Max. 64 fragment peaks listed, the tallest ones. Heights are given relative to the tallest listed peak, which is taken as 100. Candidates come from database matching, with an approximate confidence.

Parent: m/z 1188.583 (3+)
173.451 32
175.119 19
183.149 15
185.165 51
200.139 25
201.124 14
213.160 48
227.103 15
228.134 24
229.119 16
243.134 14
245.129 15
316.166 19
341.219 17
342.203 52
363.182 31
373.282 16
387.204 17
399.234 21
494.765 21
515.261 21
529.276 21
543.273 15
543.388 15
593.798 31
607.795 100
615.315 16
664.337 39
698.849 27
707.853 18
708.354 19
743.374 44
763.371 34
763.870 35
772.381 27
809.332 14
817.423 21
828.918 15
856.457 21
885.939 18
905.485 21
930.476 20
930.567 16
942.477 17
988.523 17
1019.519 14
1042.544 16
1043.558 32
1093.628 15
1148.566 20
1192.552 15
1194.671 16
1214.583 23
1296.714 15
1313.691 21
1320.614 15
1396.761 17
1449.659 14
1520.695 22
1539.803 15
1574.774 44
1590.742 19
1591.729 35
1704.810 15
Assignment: no peptide assigned
Observed mass: 3562.727 Da

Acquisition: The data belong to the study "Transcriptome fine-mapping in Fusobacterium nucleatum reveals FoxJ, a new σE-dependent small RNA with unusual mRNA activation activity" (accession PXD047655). The analysed material came from Fusobacterium nucleatum subsp. nucleatum ATCC 23726. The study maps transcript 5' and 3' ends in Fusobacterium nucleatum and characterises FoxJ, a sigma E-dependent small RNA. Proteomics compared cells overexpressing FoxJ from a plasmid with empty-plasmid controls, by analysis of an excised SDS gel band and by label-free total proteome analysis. Conditions of this sample: strain: ATCC 23726; material: cells; genome: NZ_CP028109.1. Enzyme used for proteolysis: trypsin. Spectra were recorded on Orbitrap Fusion using HCD fragmentation.